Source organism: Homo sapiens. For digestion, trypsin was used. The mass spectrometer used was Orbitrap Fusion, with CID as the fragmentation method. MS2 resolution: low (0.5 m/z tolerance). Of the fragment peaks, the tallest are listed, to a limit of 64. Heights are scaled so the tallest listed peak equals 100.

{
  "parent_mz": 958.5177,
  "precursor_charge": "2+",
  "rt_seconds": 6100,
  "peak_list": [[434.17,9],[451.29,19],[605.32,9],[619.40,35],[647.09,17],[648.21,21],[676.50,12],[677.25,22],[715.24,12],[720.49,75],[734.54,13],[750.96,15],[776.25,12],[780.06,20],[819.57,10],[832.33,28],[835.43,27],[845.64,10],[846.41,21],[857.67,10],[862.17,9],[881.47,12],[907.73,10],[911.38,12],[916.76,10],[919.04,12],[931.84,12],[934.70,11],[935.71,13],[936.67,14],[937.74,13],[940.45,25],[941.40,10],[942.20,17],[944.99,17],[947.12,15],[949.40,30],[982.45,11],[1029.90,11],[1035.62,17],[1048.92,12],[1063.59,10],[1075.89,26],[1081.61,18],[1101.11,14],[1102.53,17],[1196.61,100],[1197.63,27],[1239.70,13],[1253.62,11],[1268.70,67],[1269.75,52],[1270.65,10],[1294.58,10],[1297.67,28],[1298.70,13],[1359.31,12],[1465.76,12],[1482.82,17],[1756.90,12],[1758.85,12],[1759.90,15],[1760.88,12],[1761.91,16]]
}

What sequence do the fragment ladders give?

Taking the precursor at m/z 958.5177 with its charge of 2+, we get a neutral mass of 1915.021 Da.

y series, reading in from the C-terminus, initial value water plus a proton (19.018):
y1 451.29: +432.27 = K(+304.21)
y3 619.40: +168.11 = a gap consistent with A + P
y4 720.49: +101.09 = T
y5 835.43: +114.94 = D
y6 934.70: +99.27 = V
y7 1035.62: +100.92 = T
y9 1239.70: +204.08 = a gap consistent with F + G, or G + M(+15.99)
y ion 1482.82: +243.12 = a gap consistent with D + Q, or E + N, or G + W, or R + S
Mass difference, last y ion to MH+: 433.21 = E with the terminal +304.21

Start at 1.007 (a proton) and follow the b series from the N-terminus:
b1 434.17: +433.16 = E with the terminal +304.21
b ion 677.25: +243.08 = a gap consistent with D + Q, or E + N, or G + W, or R + S
b ion 734.54: +57.29 = G
b ion 881.47: +146.93 = F
b ion 982.45: +100.98 = T
b ion 1081.61: +99.16 = V
b ion 1196.61: +115.00 = D
b ion 1297.67: +101.06 = T
b ion 1465.76: +168.09 = a gap consistent with A + P
From the last b ion to the whole peptide (MH+, less water): 432.26 = K(+304.21)

From these steps alone: [TMTpro]-E[243.08]GFTVDT[168.09]K[TMTpro].

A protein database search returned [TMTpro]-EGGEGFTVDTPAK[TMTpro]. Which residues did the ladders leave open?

- GGE: calculated 243.086, observed 243.08
- PA: calculated 168.090, observed 168.09
The peptide's calculated mass is 1915.018 Da.

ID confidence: near certain
Assigned peaks:
1196.61	b9
720.49	y4
619.40	y3
949.40	precursor-H2O++
1297.67	b10
1197.63	b9 13C
835.43	y5
677.25	b4
451.29	y1
1081.61	b8
1035.62	y7
1482.82	y12
734.54	b5
1239.70	y9
1298.70	b10 13C
1465.76	b12
881.47	b6
982.45	b7
934.70	y6
1063.59	b8-H2O
434.17	b1